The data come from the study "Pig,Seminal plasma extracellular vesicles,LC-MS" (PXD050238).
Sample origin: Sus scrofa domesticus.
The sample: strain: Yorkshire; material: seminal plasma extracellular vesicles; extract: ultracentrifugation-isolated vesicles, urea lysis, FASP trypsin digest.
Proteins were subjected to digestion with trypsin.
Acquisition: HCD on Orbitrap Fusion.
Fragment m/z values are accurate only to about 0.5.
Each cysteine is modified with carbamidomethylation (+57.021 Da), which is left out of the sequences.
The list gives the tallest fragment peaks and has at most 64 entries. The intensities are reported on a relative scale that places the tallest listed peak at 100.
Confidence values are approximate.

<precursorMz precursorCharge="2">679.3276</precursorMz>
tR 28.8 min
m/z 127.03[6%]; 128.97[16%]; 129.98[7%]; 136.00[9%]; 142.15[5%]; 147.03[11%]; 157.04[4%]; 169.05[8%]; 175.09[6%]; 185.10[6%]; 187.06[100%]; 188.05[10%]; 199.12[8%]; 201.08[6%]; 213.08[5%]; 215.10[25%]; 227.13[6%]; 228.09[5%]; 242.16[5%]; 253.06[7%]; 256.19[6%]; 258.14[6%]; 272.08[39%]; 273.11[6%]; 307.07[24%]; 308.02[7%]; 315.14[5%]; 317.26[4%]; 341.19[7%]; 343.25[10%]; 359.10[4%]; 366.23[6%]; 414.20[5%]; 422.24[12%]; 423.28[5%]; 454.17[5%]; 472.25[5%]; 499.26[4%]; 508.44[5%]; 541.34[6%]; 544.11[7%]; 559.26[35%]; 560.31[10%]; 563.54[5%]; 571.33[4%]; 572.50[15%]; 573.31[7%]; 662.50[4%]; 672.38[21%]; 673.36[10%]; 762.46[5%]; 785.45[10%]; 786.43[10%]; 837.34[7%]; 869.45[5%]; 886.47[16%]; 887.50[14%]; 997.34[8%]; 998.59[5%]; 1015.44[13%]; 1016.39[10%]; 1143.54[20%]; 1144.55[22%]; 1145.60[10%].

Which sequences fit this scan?
DVGAETLLHDCK (0.99)

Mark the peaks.
187.06 [a_2] | 272.08 [b_3] | 559.26 [y_4] | 215.10 [b_2] | 307.07 [y_2] | 672.38 [y_5] | 1143.54 [y_10] | 886.47 [y_7] | 128.97 [y_1-H2O] | 572.50 [y_10++] | 1015.44 [y_8] | 422.24 [y_3] | 147.03 [y_1] | 1016.39 [y_8 isotope] | 785.45 [y_6] | 560.31 [y_4 isotope] | 343.25 [b_4] | 673.36 [y_5 isotope] | 997.34 [y_8-H2O] | 541.34 [y_4-H2O] | 998.59 [y_8-NH3] | 454.17 [b_5-H2O] | 472.25 [b_5] | 315.14 [a_4] | 508.44 [y_8++] | 869.45 [y_7-NH3] | 423.28 [y_3 isotope]

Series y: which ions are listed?
y1, y2, y3, y4, y5, y6, y7, y8 and y10.

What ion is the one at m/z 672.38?
Assignment for m/z 672.38: y_5, i.e. the last 5 residues (LHDCK), charge 1+.